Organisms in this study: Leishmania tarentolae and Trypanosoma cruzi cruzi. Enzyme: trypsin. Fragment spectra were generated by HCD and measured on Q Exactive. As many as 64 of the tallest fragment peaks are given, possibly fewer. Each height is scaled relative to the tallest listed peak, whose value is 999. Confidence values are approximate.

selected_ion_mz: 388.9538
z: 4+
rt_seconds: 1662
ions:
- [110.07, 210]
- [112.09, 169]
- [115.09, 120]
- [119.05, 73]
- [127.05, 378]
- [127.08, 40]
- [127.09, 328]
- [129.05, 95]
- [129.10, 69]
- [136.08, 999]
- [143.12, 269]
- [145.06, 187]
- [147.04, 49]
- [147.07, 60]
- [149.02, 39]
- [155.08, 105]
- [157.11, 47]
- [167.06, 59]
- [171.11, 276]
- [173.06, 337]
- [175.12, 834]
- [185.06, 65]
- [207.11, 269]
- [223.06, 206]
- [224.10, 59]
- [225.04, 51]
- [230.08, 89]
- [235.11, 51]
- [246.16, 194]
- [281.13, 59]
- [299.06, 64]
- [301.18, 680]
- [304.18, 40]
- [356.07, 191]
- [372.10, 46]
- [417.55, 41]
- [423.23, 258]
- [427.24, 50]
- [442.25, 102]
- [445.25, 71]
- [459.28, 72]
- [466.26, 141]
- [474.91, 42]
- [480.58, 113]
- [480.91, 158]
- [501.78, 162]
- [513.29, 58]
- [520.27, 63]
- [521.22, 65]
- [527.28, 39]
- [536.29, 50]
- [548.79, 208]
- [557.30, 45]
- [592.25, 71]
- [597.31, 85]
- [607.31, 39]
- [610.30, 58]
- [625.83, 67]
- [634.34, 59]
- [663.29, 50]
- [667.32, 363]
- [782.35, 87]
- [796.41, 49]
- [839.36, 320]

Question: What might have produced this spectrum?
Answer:
#1 LGDGPGSRPDAAQRR, 0.99

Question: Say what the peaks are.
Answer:
| m/z | ion |
|---|---|
| 112.09 | immonium R-NH3 |
| 143.12 | a2 |
| 157.11 | y1-H2O |
| 171.11 | b2 |
| 175.12 | y1 |
| 230.08 | internal GDG |
| 301.18 | y5^2 |
| 423.23 | y12^3 |
| 427.24 | internal AAQR |
| 442.25 | y3-NH3 |
| 459.28 | y3 |
| 480.58 | y14^3 |
| 480.91 | y14^3 M+1 |
| 513.29 | y4-NH3 |
| 520.27 | y9-NH3^2 |
| 548.79 | y10-NH3^2 |
| 557.30 | y10^2 |
| 597.31 | y11-NH3^2 |
| 610.30 | internal PGSRPD |
| 625.83 | y12-NH3^2 |
| 634.34 | y12^2 |
| 796.41 | y7-NH3 |

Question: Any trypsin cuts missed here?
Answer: Number missed: 1, directly after R14.

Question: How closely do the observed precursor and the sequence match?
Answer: Calculation gives m/z 388.9539, hence an error of -0.3 ppm.